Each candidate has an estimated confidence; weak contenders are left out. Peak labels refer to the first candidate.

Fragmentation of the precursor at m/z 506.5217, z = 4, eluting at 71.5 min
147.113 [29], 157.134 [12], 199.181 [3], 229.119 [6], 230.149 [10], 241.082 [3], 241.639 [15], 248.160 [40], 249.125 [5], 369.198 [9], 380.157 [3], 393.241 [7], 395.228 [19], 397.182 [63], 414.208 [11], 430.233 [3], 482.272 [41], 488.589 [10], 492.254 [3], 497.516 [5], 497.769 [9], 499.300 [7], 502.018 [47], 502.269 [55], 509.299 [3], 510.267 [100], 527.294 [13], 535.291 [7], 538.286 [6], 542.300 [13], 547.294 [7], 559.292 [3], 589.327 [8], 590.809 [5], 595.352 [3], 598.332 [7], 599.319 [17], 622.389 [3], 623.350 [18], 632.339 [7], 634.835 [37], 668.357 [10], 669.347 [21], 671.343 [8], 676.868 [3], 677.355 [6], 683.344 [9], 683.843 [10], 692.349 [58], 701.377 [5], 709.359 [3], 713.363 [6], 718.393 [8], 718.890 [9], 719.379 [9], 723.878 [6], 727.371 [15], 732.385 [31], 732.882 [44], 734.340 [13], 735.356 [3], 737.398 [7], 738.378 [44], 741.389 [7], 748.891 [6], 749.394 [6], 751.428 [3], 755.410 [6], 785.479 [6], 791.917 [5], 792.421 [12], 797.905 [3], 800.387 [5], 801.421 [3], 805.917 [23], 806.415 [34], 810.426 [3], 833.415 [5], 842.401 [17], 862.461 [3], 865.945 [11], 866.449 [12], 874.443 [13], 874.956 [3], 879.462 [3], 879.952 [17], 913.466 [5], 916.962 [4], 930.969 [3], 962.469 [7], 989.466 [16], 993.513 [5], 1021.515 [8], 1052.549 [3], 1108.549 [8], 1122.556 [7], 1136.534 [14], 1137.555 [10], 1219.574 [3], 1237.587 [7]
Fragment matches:
147.113: y1
248.160: y2
395.228: y3
542.300: y4
671.343: y5
800.387: y6
913.466: y7
535.291: y8^2
599.319: y9^2
634.835: y10^2
692.349: y11^2
748.891: y12^2
589.327: y14^3
632.339: y15^3
414.208: b3
527.294: b4
755.410: b6
676.868: b11^2
741.389: b12^2
230.149: y2-18
1052.549: y8-17
590.809: y9-17^2
683.344: y11-18^2
241.082: b2-17
397.182: b3-17
510.267: b4-17
623.350: b5-17
737.398: b6-18
738.378: b6-17
369.198: b6-18^2
547.294: b9-17^2
668.357: b11-17^2
732.385: b12-18^2
732.882: b12-17^2
805.917: b13-18^2
806.415: b13-17^2
879.952: b14-17^2
499.300: a4
502.018: parent-18^4
502.269: parent-17^4
229.119: int LD
249.125: int FT
683.843: y11-18^2 iso1
749.394: y12^2 iso1
Candidates, best first: {"QERILDAQRLEEFFTK": "99%"}
Modified residues: none | Molecular formula: C90H143N25O28 | Theoretical neutral mass: 2022.0534 Da | Mass error: +2.1 ppm | Cleavages seen: 15 of 15 | Source protein: DNA endonuclease RBBP8 (RBBP8, Q99708) | Protein positions: 47-62 | Neutral mass: 2022.058 Da | Stretches of unproven order: none

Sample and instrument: Sample: Homo sapiens. Conditions of this sample: strain: U2OS; treatment: hydroxyurea; time: 24 h; extract: His10-SUMO-2 conjugate purification (denaturing). The proteins had been digested by trypsin. Fragment ions were generated by HCD.